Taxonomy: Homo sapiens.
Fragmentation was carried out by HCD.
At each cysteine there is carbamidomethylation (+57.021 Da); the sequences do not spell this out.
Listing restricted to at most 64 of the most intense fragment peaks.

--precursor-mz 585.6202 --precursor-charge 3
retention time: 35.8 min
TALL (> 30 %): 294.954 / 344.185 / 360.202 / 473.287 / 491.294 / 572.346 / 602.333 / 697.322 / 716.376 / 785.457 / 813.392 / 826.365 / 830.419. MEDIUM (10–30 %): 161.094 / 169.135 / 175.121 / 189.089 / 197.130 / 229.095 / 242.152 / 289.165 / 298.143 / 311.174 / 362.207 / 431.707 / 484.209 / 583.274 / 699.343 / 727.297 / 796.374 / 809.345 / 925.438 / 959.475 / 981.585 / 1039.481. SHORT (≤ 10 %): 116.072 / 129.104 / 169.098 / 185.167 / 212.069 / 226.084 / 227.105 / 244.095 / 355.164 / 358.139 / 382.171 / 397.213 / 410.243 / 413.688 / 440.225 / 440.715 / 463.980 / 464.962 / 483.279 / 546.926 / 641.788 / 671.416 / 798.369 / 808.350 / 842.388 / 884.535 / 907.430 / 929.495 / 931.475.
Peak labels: 175.12 y1 +R | 289.17 y2 +N | 360.20 y3 +A | 473.29 y4 +L | 602.33 y5 +E | 716.38 y6 +N | 830.42 y7 +N | 929.50 y8 +V | 197.13 b2 +VP | 397.21 b4 +AE | 583.27 b6 +GE | 697.32 b7 +N | 826.37 b8 +E | 925.44 b9 +V | 1039.48 b10 +N | 699.34 y6-NH3 | 813.39 y7-NH3 | 808.35 b8-H2O | 809.35 b8-NH3 | 907.43 b9-H2O | 169.14 a2 | 798.37 a8 | 169.10 internal PA | 226.08 internal EN-H2O | 229.10 internal NN | 244.10 internal EN | 298.14 internal PAE | 355.16 internal PAEG | 358.14 internal NNE | 484.21 internal PAEGE
Match: VPAEGENEVNNELANR
Reliability: 0.98
Other candidates: none found
Chemical formula: C71H115N23O29; Theoretical neutral mass: 1753.8231 Da; Cleavages seen: 12 of 15; Source protein: CYFIP-related Rac1 interactor B (CYRIB, Q9NUQ9); Location: 171-186; Protein's organism: Homo sapiens